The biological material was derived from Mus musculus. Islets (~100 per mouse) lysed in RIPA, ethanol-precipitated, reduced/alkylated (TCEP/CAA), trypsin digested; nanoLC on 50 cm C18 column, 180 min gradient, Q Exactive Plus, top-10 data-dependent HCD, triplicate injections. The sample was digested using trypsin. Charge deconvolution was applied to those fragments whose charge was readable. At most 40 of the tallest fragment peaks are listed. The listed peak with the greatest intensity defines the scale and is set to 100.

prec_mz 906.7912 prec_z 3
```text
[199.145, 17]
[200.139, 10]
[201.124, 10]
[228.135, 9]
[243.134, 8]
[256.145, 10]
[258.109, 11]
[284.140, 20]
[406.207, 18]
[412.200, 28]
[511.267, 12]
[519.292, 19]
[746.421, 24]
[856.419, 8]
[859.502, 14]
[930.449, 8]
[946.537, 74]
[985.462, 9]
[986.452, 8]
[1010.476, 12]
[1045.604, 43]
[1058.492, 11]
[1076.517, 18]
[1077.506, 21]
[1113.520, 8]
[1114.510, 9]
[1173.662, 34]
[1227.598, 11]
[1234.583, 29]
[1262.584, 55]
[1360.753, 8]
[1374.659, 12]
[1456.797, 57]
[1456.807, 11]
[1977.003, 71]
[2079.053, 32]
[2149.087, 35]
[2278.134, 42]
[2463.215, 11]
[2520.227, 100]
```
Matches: unknown
Observed mass: 2717.352 Da